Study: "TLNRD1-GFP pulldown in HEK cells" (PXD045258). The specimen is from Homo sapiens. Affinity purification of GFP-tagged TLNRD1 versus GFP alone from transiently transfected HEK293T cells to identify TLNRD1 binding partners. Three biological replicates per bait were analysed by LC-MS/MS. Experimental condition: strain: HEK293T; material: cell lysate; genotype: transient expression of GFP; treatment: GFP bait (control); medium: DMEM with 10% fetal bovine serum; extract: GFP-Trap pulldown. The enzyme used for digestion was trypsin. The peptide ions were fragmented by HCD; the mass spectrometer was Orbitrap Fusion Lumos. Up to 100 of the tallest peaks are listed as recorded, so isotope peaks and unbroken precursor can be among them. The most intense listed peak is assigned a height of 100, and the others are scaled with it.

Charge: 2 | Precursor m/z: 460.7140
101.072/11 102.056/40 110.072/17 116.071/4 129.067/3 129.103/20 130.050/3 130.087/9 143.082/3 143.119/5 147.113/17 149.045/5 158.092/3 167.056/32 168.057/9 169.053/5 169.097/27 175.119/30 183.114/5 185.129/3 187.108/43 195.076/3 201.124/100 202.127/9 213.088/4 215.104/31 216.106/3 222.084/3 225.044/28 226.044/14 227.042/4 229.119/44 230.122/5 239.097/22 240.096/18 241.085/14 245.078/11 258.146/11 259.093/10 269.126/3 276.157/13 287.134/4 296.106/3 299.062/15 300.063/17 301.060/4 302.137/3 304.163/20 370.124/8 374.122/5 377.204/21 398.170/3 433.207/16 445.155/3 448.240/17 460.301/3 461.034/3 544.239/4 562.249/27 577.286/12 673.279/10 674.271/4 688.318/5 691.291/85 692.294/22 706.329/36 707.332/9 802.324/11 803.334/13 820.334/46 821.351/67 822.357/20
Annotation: y1 +K 147.113, y2 +E 276.157, y3 +T 377.204, y4 +A 448.240, y5 +E 577.286, y6 +E 706.329, y7 +D 821.351, b2 +VD 215.104, y1-H2O 129.103, y1-NH3 130.087, y2-H2O 258.146, y6-H2O 688.318, a2 187.108, internal-EAT 302.137, internal-DEE 374.122, internal-DEEA 445.155, imm E 102.056, b2 iso1 216.106, y6 iso1 707.332, y7 iso1 822.357
Peptide call: VDEEATEK
Match confidence: 99%
Mods: none | Chemical formula: C37H61N9O18 | Theoretical neutral mass: 919.4135 Da | Error: -0.0 ppm | From protein: Tyrosine-protein kinase BAZ1B (BAZ1B, Q9UIG0) | Organism: Homo sapiens | Measured neutral mass: 919.413 Da | Stretches of unproven order: none